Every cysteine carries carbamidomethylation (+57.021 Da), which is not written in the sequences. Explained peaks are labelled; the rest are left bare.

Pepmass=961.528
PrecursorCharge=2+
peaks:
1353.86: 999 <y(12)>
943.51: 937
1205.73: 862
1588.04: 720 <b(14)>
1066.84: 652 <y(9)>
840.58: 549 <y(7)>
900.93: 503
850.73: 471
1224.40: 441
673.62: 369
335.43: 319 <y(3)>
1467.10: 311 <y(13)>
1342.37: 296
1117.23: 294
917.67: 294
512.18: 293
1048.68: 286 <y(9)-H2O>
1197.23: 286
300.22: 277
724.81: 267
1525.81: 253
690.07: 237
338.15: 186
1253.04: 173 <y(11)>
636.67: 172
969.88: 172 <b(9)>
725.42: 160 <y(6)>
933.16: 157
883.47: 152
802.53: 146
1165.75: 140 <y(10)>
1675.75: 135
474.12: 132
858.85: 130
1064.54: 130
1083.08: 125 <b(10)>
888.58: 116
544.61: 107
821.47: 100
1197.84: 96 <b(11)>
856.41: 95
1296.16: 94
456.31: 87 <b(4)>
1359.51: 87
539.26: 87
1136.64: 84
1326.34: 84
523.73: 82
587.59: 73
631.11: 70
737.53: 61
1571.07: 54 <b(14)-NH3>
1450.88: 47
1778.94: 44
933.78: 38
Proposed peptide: LDINITSVLIDQYVSTK (prob. 99%)
Modifications: none
Elemental formula: C86H144N20O29
Calculated monoisotopic mass: 1921.0408 Da
Share of listed intensity explained: 36%
Measured neutral mass: 1921.041 Da

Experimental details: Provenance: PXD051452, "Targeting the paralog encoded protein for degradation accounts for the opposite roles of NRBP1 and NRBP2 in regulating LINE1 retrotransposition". The sample was obtained from Homo sapiens. For digestion, trypsin was used. Fragments were measured at unit resolution, so match them within 0.5 m/z.